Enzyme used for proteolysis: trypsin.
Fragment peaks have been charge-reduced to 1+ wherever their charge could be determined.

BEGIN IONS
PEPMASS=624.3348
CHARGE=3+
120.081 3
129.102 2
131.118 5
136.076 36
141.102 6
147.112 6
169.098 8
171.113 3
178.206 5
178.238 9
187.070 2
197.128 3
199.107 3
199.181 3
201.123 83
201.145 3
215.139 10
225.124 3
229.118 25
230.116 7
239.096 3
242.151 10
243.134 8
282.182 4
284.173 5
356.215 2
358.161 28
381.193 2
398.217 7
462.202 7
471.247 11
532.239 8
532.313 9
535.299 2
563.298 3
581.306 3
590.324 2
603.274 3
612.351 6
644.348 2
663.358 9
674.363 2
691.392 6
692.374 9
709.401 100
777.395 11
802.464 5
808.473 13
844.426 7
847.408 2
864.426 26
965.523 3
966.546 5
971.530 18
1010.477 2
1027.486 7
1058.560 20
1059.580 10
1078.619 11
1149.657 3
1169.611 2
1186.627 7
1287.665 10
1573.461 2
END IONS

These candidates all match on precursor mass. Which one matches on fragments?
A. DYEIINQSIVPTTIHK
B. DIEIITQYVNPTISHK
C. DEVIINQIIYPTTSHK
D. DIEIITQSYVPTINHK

D, sequence DIEIITQSYVPTINHK. Looking at matched b and y ions, we get 2 for A, 9 for B, 3 for C and 14 for D.

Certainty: confident
Annotated peaks: 147.112: y1, 284.173: y2, 398.217: y3, 612.351: y5, 709.401: y6, 808.473: y7, 971.530: y8, 1058.560: y9, 1186.627: y10, 1287.665: y11, 644.348: y11^2, 229.118: b2, 358.161: b3, 471.247: b4, 129.102: y1-H2O, 381.193: y3-NH3, 691.392: y6-H2O, 692.374: y6-NH3, 1169.611: y10-NH3, 201.123: a2, 171.113: internal-PT-CO, 197.128: internal-VP, 199.107: internal-PT, 215.139: internal-IT, 225.124: internal-IE-H2O, 230.116: internal-TQ, 243.134: internal-IE, 563.298: internal-PTINH, 136.076: immonium Y